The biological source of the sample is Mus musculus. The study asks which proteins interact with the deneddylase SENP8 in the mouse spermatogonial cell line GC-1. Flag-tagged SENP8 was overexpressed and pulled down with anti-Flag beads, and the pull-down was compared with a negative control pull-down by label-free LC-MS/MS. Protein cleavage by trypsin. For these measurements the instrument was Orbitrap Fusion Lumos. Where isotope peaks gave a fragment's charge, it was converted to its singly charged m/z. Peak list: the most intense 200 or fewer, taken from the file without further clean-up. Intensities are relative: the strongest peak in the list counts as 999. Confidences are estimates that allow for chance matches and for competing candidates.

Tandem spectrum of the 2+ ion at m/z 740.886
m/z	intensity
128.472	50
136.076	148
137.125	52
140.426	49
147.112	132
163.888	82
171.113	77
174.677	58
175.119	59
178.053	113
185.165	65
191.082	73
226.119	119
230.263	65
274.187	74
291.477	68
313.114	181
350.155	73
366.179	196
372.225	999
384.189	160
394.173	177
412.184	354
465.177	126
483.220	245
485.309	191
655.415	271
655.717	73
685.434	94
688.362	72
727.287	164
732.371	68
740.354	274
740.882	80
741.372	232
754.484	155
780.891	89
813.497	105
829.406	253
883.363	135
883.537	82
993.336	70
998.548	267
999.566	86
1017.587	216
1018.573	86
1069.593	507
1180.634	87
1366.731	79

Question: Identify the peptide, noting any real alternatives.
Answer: [-17.0265]-QNSVADEVGLLPQK, 0.99

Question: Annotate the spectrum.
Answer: 372.225 -> y3 | 1069.593 -> y10 | 412.184 -> b4 | 655.415 -> y6 | 998.548 -> y9 | 483.220 -> b5 | 485.309 -> y4 | 313.114 -> b3 | 394.173 -> b4-18 | 727.287 -> b7 | 384.189 -> a4 | 754.484 -> y7 | 147.112 -> y1 | 226.119 -> int. PQ | 883.537 -> y8 | 740.882 -> precursor^2+ | 171.113 -> int. VA | 732.371 -> precursor-17^2+

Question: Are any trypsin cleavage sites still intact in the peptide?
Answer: No.

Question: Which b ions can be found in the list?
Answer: b3, b4, b5 and b7.

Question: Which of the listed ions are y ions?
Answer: y1, y3, y4, y6, y7, y8, y9 and y10.

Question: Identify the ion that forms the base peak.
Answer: It is y3 at m/z 372.225: the last 3 residues (PQK), charge 1+.